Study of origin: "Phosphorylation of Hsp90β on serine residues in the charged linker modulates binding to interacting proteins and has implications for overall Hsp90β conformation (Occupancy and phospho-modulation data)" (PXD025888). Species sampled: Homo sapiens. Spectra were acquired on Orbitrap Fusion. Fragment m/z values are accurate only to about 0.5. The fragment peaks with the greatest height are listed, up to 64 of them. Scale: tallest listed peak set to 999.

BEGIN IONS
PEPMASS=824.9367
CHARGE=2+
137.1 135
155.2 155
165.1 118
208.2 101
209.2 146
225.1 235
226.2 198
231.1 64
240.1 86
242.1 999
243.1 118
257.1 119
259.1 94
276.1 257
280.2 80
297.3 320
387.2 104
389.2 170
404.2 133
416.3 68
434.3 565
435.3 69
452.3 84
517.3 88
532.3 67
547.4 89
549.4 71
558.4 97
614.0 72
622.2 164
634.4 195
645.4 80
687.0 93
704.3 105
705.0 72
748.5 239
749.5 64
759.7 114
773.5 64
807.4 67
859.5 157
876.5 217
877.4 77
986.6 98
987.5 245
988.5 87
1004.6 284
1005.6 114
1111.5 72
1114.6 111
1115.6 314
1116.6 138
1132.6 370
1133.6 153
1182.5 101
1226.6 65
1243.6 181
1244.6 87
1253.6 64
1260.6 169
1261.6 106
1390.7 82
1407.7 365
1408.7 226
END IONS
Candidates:
- LQFQQQQNSIHAAK(+8) [0.99]
Modified residues: a heavy SILAC label on K14; Molecular formula: C65[13C]6H113N21[15N]2O22; Precursor mass error: +1.0 ppm; Matched intensity: 75%; Organism: Homo sapiens; Measured neutral mass: 1647.859 Da; Order not shown by the fragments: L1-Q2
Fragment assignments:
242.1  b2
434.3  y4
1132.6  y10
1407.7  y12
297.3  y3
1115.6  y10-NH3
1004.6  y9
987.5  y9-NH3 or a8
748.5  y7
225.1  b2-NH3
1408.7  y12 isotope
876.5  y8
226.2  y2
634.4  y6
1243.6  y11-NH3
389.2  b3
1260.6  y11
859.5  y8-NH3
155.2  y1
1133.6  y10 isotope
1116.6  y10-NH3 isotope
137.1  y1-H2O
1005.6  y9 isotope
1114.6  y10-H2O
1261.6  y11 isotope
704.3  y12++
208.2  y2-H2O
986.6  y9-H2O
547.4  y5
517.3  b4
1244.6  y11-NH3 isotope
1390.7  y12-NH3
280.2  y3-NH3
645.4  b5
877.4  y8 isotope
435.3  y4 isotope
416.3  y4-H2O
749.5  y7 isotope
773.5  b6